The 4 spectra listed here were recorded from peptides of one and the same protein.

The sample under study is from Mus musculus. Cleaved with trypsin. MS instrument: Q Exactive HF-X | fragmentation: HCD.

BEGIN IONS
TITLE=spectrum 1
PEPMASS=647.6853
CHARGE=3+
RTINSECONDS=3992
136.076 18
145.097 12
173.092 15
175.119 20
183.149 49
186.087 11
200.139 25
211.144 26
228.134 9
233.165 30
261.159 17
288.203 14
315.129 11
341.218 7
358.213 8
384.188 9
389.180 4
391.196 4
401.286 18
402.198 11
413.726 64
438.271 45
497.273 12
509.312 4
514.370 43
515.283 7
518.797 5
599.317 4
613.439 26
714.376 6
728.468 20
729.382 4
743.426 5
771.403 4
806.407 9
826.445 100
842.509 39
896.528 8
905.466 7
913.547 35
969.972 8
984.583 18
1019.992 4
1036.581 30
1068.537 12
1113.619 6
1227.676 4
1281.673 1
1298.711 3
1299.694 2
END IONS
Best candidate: ATQTLQANEAANDVLILR [almost certain, 99%]
Assignments: 145.097 -> a2, 173.092 -> b2, 175.119 -> y1, 288.203 -> y2, 315.129 -> int ANE, 384.188 -> b4-18, 401.286 -> y3, 402.198 -> b4, 497.273 -> b5-18, 514.370 -> y4, 515.283 -> b5, 613.439 -> y5, 714.376 -> b7, 728.468 -> y6, 842.509 -> y7, 896.528 -> y8-17, 913.547 -> y8, 984.583 -> y9, 1113.619 -> y10, 1227.676 -> y11, 1281.673 -> y12-17, 1298.711 -> y12

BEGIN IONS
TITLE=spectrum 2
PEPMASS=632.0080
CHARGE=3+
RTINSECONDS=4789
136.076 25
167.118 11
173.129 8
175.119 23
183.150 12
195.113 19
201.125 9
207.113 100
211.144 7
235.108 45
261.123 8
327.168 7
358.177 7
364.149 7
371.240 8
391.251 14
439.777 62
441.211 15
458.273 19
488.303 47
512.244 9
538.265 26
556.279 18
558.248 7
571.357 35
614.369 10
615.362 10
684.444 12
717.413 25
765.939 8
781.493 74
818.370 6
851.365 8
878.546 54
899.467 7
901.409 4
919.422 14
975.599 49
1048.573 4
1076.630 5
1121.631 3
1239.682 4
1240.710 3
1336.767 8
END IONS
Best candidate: SFEPPPYTPPPILSPVR [almost certain, 99%]
Assignments: 136.076 -> imm(Y), 167.118 -> int PP-28, 173.129 -> int LS-28, 175.119 -> y1, 183.150 -> int PI-28, 195.113 -> int PP, 201.125 -> int LS, 207.113 -> a2, 211.144 -> int PI, 235.108 -> b2, 261.123 -> int PY, 358.177 -> int PPY, 364.149 -> b3, 371.240 -> y3, 391.251 -> y7^2, 439.777 -> y8^2, 458.273 -> y4, 488.303 -> y9^2, 556.279 -> int PPPYT, 571.357 -> y5, 684.444 -> y6, 717.413 -> y13^2, 765.939 -> y14^2, 781.493 -> y7, 818.370 -> b7, 878.546 -> y8, 901.409 -> b8-18, 919.422 -> b8, 975.599 -> y9, 1336.767 -> y12

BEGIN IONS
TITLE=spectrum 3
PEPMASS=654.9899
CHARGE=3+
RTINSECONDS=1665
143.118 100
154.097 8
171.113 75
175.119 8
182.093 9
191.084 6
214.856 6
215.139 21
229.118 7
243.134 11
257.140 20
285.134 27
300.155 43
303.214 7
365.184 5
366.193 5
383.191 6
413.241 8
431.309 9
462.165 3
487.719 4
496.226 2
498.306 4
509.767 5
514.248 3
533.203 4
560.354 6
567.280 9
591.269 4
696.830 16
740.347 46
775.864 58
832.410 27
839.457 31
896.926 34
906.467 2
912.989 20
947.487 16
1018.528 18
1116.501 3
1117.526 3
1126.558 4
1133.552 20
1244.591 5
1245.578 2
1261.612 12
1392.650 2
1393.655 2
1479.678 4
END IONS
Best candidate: AVELASMQDANGSEEKRK [almost certain, 99%]
Assignments: 143.118 -> a2, 171.113 -> b2, 215.139 -> int EL-28, 229.118 -> int VE, 243.134 -> int EL, 300.155 -> b3, 303.214 -> y2, 413.241 -> b4, 431.309 -> y3, 462.165 -> int SMQD, 509.767 -> y9^2, 560.354 -> y4, 567.280 -> y10^2, 696.830 -> y12^2, 740.347 -> y13^2, 775.864 -> y14^2, 832.410 -> y15^2, 896.926 -> y16^2, 947.487 -> y8, 1018.528 -> y9, 1133.552 -> y10, 1244.591 -> y11-17, 1261.612 -> y11, 1392.650 -> y12, 1393.655 -> y12 iso1, 1479.678 -> y13

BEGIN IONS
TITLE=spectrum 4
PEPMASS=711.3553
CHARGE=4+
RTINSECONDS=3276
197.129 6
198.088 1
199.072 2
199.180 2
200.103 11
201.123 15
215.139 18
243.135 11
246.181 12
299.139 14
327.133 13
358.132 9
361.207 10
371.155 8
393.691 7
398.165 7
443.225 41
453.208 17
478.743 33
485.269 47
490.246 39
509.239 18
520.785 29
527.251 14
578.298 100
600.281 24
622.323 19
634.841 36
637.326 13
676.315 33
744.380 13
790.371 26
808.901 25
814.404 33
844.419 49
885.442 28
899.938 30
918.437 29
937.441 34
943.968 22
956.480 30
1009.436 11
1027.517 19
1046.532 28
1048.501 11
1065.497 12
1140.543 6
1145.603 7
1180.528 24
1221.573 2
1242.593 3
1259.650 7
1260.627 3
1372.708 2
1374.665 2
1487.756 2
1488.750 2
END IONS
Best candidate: STRVPGTDAAAQAEDLNVKLEGEPSMR [almost certain, 99%]
Assignments: 197.129 -> int VP, 200.103 -> int AQ, 215.139 -> int LE-28, 243.135 -> int LE, 371.155 -> int PGTD, 443.225 -> b9^2, 478.743 -> b10^2, 490.246 -> y4, 676.315 -> y6, 744.380 -> y13^2, 808.901 -> y14^2, 814.404 -> b8, 844.419 -> y15^2, 885.442 -> b9, 899.938 -> y16-17^2, 918.437 -> y8, 943.968 -> y17^2, 956.480 -> b10, 1027.517 -> b11, 1046.532 -> y9, 1145.603 -> y10, 1259.650 -> y11, 1487.756 -> y13, 1488.750 -> y13 iso1

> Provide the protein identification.
Mitotic deacetylase associated SANT domain protein (Mideas, E9Q2I4).

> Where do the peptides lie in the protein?
AVELASMQDANGSEEKRK (468-485), STRVPGTDAAAQAEDLNVKLEGEPSMR (564-590), SFEPPPYTPPPILSPVR (640-656), ATQTLQANEAANDVLILR (962-979).

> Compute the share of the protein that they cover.
Covered: 80 of 1089 residues = 7%.